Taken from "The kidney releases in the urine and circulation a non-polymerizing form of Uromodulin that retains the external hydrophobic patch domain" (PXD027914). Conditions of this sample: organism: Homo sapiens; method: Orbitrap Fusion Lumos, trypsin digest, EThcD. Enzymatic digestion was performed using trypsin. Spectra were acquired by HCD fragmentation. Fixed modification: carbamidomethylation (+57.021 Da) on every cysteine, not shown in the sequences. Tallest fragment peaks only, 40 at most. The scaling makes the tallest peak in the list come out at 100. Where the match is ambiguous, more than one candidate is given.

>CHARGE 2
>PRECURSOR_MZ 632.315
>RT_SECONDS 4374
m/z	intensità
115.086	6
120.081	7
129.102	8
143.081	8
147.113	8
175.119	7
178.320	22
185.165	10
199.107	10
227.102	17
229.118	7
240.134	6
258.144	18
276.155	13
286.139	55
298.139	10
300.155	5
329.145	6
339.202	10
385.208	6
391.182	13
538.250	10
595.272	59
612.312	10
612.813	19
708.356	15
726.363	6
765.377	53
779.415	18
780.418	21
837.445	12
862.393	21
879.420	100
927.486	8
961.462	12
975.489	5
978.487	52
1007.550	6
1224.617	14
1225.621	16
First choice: GDIVNGIGFDEK
Estimated confidence: almost certain, 99%
Formula: C55H86N14O20 | Bonds covered: 9 of 11 | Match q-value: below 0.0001 | Residues whose order the peaks leave open: G1-I3
Explained peaks: imm(F) at 120.08; y1-H2O at 129.10; y1 at 147.11; internal DI at 229.12; a3 at 258.14; y2 at 276.16; b3 at 286.14; b4 at 385.21; y3 at 391.18; y4 at 538.25; y5 at 595.27; y6 at 708.36; y7 at 765.38; y8-NH3 at 862.39; y8 at 879.42; y9-NH3 at 961.46; y9 at 978.49